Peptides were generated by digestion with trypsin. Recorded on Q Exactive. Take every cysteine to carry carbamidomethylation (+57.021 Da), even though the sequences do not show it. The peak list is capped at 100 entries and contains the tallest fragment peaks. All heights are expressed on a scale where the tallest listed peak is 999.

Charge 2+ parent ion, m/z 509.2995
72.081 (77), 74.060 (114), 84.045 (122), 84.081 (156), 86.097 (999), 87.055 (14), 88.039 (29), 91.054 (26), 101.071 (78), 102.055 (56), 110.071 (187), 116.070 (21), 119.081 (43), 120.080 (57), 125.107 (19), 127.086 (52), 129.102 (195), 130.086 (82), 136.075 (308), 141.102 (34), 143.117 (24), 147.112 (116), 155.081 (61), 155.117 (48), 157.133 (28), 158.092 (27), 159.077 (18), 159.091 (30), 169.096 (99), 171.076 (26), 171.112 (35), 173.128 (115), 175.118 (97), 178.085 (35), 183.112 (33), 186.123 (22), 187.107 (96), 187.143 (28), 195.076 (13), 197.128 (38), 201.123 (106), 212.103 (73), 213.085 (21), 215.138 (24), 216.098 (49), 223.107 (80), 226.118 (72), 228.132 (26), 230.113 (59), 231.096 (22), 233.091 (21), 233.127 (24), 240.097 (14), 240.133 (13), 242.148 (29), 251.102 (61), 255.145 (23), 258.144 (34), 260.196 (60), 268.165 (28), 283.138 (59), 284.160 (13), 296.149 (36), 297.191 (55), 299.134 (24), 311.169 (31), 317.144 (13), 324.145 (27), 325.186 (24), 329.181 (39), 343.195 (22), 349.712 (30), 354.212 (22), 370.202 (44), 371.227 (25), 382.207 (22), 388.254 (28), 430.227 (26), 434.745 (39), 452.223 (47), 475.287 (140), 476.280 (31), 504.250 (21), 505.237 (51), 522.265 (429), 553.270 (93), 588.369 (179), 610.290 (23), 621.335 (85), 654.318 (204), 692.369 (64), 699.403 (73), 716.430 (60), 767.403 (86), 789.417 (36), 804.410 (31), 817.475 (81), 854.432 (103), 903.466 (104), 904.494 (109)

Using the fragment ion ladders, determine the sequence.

Since the precursor at m/z 509.2995 has charge 2+, its neutral mass is 1016.584 Da.

y series | from C-terminus | start H2O + H+ (19.018):
y1 147.112: +128.094 = K
y2 260.196: +113.084 = L/I
y3 388.254: +128.058 = Q
y4 475.287: +87.033 = S
y5 588.369: +113.082 = L/I
y6 716.430: +128.061 = Q
y7 817.475: +101.045 = T
The last y ion falls 200.12 short of MH+, which corresponds to a mass that would fit L/I + S, or T + V

b ions: N-terminus first, starting mass one proton (1.007):
b2 201.123: +200.116 = a mass that would fit L/I + S, or T + V
b4 430.227: +229.104 = a mass that would fit Q + T

Result: [200.116]TQLSQLK, incomplete where a mass is shown. Each L may be isoleucine.

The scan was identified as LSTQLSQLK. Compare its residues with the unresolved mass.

200.116 Da is LS, whose residues add up to 200.116.
The whole peptide comes to 1016.587 Da, against 1016.584 measured.

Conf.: high
Ion assignments: {"imm(L/I)": 86.097, "y(1)-H2O": 129.102, "y(5)": 588.369, "imm(K-NH3)": 84.081, "y(4)": 475.287, "imm(Q-NH3)": 84.045, "y(1)": 147.112, "a(2)": 173.128, "imm(T)": 74.060, "b(2)": 201.123, "y(1)-NH3": 130.086, "y(7)": 817.475, "imm(Q)": 101.071, "y(6)-NH3": 699.403, "y(2)": 260.196, "y(6)": 716.430, "QLS internal": 329.181, "b(2)-H2O": 183.112, "QLS-H2O internal": 311.169, "y(6)-H2O++": 349.712, "y(3)": 388.254, "b(4)": 430.227, "y(3)-NH3": 371.227, "TQL-H2O internal": 325.186, "STQ-H2O internal": 299.134, "TQL internal": 343.195, "b(3)-H2O": 284.160, "STQ internal": 317.144}